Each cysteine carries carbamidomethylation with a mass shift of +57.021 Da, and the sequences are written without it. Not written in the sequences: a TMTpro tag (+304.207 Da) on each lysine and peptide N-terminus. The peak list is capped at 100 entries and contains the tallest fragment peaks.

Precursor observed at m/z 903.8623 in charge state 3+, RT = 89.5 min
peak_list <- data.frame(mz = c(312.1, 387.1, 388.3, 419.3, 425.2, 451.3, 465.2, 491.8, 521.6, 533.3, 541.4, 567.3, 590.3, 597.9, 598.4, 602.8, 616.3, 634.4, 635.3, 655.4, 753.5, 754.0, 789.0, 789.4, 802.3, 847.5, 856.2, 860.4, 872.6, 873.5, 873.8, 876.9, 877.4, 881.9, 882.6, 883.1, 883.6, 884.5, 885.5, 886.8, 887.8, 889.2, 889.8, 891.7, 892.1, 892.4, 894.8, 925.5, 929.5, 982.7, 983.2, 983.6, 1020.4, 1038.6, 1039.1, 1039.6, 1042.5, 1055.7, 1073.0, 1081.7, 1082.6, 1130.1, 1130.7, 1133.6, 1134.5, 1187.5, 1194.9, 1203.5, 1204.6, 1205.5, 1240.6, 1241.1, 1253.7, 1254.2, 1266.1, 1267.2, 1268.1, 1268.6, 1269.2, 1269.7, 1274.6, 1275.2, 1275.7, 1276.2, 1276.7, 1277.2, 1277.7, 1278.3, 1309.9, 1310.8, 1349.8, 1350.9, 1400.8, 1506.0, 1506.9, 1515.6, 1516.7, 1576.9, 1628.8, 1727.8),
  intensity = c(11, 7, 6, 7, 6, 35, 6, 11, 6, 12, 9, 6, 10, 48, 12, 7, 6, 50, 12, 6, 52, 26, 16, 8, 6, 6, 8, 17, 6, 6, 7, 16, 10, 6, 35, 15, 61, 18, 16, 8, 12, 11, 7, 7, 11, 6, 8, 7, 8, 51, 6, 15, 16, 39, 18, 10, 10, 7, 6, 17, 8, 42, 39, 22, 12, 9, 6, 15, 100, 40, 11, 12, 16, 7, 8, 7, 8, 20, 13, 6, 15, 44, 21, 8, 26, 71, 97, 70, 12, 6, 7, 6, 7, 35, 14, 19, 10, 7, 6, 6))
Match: NNTPECLAPVDLVVKK
ID confidence: near certain, 99%
Formula: C102[13C]21H208N24[15N]6O34S
Calculated mass: 2708.5717 Da
Error: -2.4 ppm
Explained intensity: 48%
Protein match: Abasic site processing protein HMCES (HMCES, Q96FZ2)
Location: 261-276
Taxon: Homo sapiens
Ion assignments:
419.3: b1
451.3: y1
491.8: y3²⁺
533.3: b2
541.4: y4²⁺
597.9: y5²⁺
602.8: b8²⁺
616.3: b3-H2O
634.4: b3
635.3: b3 iso1
655.4: y6²⁺
753.5: y8²⁺
789.0: y9²⁺
860.4: b5
883.6: y2
884.5: y2 iso1
925.5: y11²⁺
982.7: y3
1020.4: b6
1038.6: y13²⁺
1081.7: y4
1082.6: y4 iso1
1130.1: b15²⁺
1133.6: b7
1134.5: b7 iso1
1194.9: y5
1204.6: b8
1205.5: b8 iso1
1309.9: y6
1310.8: y6 iso1
1400.8: b10
1506.0: y8
1506.9: y8 iso1
1515.6: b11
1516.7: b11 iso1
1576.9: y9
1628.8: b12
1727.8: b13

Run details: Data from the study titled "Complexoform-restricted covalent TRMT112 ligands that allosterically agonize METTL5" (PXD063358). Sample origin: Homo sapiens. The sample: strain: Ramos; material: cells; extract: streptavidin enrichment of probe-labelled proteins (protein-directed ABPP); method: TMT multiplex, MS3, Orbitrap; multiplexed conditions: DMSO or competitors FWG-1A, FWG-1B, FWG-2A, FWG-2B (50 µM, 3 h) followed by alkyne probes FWG-3A, FWG-3B, FWG-4A, FWG-4B (10 µM, 1 h); fraction: 08. Enzyme used for proteolysis: trypsin. The experiment used CID for fragmentation. Expect fragment mass errors of up to 0.5 m/z.